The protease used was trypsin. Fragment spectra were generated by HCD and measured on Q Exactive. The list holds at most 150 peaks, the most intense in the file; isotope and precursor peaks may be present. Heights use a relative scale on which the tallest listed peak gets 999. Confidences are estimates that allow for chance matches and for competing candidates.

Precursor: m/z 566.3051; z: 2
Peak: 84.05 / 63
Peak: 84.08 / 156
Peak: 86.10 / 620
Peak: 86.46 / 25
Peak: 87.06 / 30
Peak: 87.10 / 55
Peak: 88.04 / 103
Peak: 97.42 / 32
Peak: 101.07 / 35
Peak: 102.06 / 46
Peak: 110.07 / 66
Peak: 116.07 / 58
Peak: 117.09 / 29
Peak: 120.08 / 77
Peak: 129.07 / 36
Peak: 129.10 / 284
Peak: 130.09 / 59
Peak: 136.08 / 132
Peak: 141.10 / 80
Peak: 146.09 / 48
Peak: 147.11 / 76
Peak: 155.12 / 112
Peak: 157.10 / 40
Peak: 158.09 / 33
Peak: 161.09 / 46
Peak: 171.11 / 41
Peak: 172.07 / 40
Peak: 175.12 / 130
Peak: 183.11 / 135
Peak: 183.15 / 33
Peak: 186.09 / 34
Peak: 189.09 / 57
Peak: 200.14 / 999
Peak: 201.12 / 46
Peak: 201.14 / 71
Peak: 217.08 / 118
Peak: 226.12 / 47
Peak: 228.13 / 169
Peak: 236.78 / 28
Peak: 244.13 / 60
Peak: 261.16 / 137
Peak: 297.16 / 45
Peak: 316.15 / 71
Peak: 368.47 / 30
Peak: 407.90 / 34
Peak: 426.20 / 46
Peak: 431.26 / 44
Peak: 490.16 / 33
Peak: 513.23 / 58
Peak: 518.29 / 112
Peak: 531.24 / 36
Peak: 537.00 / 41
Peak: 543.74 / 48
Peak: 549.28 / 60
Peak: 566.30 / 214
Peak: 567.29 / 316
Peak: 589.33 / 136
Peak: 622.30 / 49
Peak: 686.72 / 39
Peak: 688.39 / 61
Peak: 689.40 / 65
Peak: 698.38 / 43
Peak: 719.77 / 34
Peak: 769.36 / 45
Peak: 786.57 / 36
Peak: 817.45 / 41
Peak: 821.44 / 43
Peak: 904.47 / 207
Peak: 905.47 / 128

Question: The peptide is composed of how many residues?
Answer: Residue count: 11.

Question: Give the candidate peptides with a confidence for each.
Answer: NISEVASGINK
ID confidence: 99%
Not ruled out: none

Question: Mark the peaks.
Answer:
200.14 → a2
86.10 → immonium L/I
129.10 → y1-H2O
904.47 → y9
228.13 → b2
84.08 → immonium K-NH3
261.16 → y2
589.33 → y6
183.11 → IS-H2O internal
905.47 → y9 isotope
217.08 → SE internal
518.29 → y5
147.11 → y1
201.14 → a2 isotope
316.15 → SEV internal
84.05 → immonium E-H2O
688.39 → y7
244.13 → y2-NH3
130.09 → y1-NH3
189.09 → SE-CO internal
87.10 → immonium L/I isotope
102.06 → immonium E
426.20 → b4-H2O
201.12 → IS internal
297.16 → b3-H2O
431.26 → y4
171.11 → VA internal
817.45 → y8
87.06 → a1

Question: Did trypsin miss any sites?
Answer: Zero missed sites.